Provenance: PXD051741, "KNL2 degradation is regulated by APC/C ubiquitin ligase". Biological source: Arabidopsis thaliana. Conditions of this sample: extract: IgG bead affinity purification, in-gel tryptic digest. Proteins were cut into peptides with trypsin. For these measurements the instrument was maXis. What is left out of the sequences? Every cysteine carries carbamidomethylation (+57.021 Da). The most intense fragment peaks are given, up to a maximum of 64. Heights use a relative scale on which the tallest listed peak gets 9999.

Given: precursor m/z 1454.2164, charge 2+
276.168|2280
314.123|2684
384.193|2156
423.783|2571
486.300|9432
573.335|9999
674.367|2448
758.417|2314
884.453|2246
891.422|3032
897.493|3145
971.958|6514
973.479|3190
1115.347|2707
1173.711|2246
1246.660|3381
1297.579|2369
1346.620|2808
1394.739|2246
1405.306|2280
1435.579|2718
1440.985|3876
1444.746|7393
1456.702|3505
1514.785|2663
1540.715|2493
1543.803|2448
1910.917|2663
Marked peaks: 573.335 y5, 486.300 y4, 1246.660 b12, 1346.620 y12, 1543.803 b15-H2O, 276.168 y2
Call: TLSSTAQTTIEIDSLYGGADFYSPITR 0.60
Measured neutral mass: 2906.418 Da